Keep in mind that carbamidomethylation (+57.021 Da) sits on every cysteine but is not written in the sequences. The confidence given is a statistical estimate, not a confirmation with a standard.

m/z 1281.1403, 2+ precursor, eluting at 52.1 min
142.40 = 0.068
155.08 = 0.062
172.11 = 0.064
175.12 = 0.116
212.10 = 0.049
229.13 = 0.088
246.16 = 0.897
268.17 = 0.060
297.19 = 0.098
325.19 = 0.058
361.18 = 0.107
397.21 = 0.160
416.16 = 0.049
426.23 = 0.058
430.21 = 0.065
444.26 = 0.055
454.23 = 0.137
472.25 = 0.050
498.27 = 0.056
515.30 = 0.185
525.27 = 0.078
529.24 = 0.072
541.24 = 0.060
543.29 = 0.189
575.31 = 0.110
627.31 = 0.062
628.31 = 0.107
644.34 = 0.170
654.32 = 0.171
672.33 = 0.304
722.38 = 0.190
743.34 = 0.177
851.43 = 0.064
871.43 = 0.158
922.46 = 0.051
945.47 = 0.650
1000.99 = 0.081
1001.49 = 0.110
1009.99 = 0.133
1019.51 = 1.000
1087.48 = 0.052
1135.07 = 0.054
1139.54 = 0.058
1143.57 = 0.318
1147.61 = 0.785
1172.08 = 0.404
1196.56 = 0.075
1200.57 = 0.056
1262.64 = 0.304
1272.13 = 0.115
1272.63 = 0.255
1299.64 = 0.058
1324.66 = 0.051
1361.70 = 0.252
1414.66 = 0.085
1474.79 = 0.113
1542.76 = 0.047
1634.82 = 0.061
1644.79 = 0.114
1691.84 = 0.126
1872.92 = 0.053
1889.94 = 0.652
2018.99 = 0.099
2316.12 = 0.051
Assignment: AFGPGLEPTGCIVDKPAEFTIDAR
Estimated confidence: 99%
Modified residues: only the fixed ones | Precursor error: +1.1 ppm | Explained intensity: 88% | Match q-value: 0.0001 | Protein's organism: Homo sapiens
Annotation: 155.08 (internal GP) | 175.12 (y1+) | 212.10 (internal GPG) | 229.13 (y2-NH3+) | 246.16 (y2+) | 268.17 (internal PGL) | 297.19 (internal KPA) | 325.19 (internal GPGL) | 361.18 (y3+) | 397.21 (internal PGLE) | 416.16 (internal PTGC) | 426.23 (internal KPAE) | 430.21 (b5+) | 515.30 (a6+) | 529.24 (internal PTGCI) | 543.29 (b6+) | 575.31 (y5+) | 628.31 (internal PTGCIV) | 644.34 (a7+) | 654.32 (b7-H2O+) | 672.33 (b7+) | 722.38 (y6+) | 851.43 (y7+) | 922.46 (y8+) | 945.47 (y17++) | 1000.99 (y18-H2O++) | 1001.49 (y18-H2O++ isotope) | 1009.99 (y18++) | 1019.51 (y9+) | 1087.48 (b11+) | 1135.07 (y21-NH3++) | 1143.57 (y21++) | 1147.61 (y10+) | 1172.08 (y22++) | 1200.57 (b12+) | 1262.64 (y11+) | 1272.13 (parent-H2O++) | 1272.63 (parent-NH3++) | 1299.64 (b13+) | 1361.70 (y12+) | 1414.66 (b14+) | 1474.79 (y13+) | 1542.76 (b15+) | 1634.82 (y14+) | 1691.84 (y15+) | 1872.92 (y17-NH3+) | 1889.94 (y17+) | 2018.99 (y18+) | 2316.12 (b22+)

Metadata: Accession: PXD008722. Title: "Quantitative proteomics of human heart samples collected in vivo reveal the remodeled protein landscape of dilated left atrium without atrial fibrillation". The biological material was derived from Homo sapiens. Experimental condition: material: right atrium biopsy; clinical group: mitral valve regurgitation; fraction: 9. Peptides were produced with trypsin as the protease. Fragmentation was carried out by HCD, with Q Exactive as the instrument.